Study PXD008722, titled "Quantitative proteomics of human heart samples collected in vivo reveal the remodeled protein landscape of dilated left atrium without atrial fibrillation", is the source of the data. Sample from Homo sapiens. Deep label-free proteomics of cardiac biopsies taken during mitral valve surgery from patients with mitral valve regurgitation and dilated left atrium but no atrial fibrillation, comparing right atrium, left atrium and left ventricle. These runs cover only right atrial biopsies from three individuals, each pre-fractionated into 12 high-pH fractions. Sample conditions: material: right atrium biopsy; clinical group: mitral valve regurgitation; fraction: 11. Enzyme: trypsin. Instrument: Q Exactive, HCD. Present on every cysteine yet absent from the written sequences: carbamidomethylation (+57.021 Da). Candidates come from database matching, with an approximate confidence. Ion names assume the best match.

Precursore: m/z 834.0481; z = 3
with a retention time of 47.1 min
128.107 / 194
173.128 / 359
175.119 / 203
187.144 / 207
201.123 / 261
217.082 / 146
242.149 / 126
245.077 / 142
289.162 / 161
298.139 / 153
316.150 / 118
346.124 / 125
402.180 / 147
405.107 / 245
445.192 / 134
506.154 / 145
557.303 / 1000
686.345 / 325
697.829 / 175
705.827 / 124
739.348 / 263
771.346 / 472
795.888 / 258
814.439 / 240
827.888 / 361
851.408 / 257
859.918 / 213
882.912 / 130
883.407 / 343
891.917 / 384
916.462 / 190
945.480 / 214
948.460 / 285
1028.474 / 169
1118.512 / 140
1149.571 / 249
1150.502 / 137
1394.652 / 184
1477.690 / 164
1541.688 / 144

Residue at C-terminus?
Arginine, symbol R.

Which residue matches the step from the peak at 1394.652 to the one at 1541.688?
With a residue mass of 147.035, methionine (M) with oxidation matches the gap of 147.036.

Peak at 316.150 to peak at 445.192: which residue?
The gap amounts to 129.042; the matching residue is glutamate (E) at residue mass 129.043.

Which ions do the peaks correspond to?
  175.119 y1 +R
  557.303 y5
  686.345 y6 +E
  814.439 y7 +K
  945.480 y8 +M
  1149.571 y10 +GF
  1394.652 y13 +GGM
  697.829 y13++
  1541.688 y14 +M[Oxidation]
  771.346 y14++
  827.888 y15++ +I
  891.917 y16++ +Q
  948.460 y17++ +I
  1028.474 y18++ +C
  1150.502 y20++ +DE
  201.123 b2 +VT
  316.150 b3 +D
  445.192 b4 +E
  1477.690 y14-CH4SO
  739.348 y14-CH4SO++
  795.888 y15-CH4SO++
  859.918 y16-CH4SO++
  882.912 y16-H2O++
  883.407 y16-NH3++
  916.462 y17-CH4SO++
  1118.512 y20-CH4SO++
  298.139 b3-H2O
  173.128 a2
  217.082 int(TD)
  242.149 int(IQ)
  245.077 int(DE)
  346.124 int(TDE)
  402.180 int(CIQ)
  405.107 int(DEC)
  506.154 int(TDEC)

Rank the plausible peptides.
#1 VTDECIQIM[Oxidation]GGMGFMKEPGVER (high)
#2 VTDECIQIMGGM[Oxidation]GFMKEPGVER (very low)
Same sequence; the site is what is uncertain.

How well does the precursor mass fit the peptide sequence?
Theory gives m/z 834.0495; the error is then -1.7 ppm.

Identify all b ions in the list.
b2, b3 and b4.

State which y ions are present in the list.
y1, y5, y6, y7, y8, y10, y13, y14, y15, y16, y17, y18 and y20.

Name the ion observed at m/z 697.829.
What appears at m/z 697.829 is y13++, namely the last 13 residues (GGMGFMKEPGVER), charge 2+.